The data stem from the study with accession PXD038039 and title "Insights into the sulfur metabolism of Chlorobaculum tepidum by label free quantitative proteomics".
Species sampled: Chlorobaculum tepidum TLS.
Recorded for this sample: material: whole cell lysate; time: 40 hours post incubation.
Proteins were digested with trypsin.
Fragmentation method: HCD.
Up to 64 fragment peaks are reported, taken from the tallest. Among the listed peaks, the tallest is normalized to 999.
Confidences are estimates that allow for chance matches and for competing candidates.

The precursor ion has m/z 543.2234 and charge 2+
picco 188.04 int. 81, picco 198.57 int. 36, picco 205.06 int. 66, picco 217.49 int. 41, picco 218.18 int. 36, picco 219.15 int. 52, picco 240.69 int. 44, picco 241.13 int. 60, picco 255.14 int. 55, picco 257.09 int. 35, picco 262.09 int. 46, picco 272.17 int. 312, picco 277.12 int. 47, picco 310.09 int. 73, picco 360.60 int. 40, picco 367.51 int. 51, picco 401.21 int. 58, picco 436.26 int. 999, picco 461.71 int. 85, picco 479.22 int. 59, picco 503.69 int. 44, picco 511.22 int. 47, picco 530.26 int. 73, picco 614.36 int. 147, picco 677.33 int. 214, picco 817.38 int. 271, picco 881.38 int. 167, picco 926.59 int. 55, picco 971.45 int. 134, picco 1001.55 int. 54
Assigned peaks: 272.17 y2 +PR, 401.21 y3 +E, 530.26 y4 +E, 677.33 y5 +F, 881.38 y7 +GM(+15.99), 205.06 b2 +GM(+15.99), 262.09 b3 +G, 255.14 y2-NH3, 817.38 y7-CH4SO, 511.22 prec-CH4SO 2+
Matches: {"GM(+15.99)GM(+15.99)FEEPR": "very high"}
PTMs: oxidation on M2 and oxidation on M4 | Molecular formula: C44H68N12O16S2 | Theoretical neutral mass: 1084.4318 Da | Mass error: +0.4 ppm | Matched intensity: 38% | Bond coverage: 6 of 8 | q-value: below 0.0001 | Protein: DsrK protein (dsrK, Q8KAC0) | Protein positions: 417-425 | Organism: Chlorobaculum tepidum | Precursor neutral mass: 1084.432 Da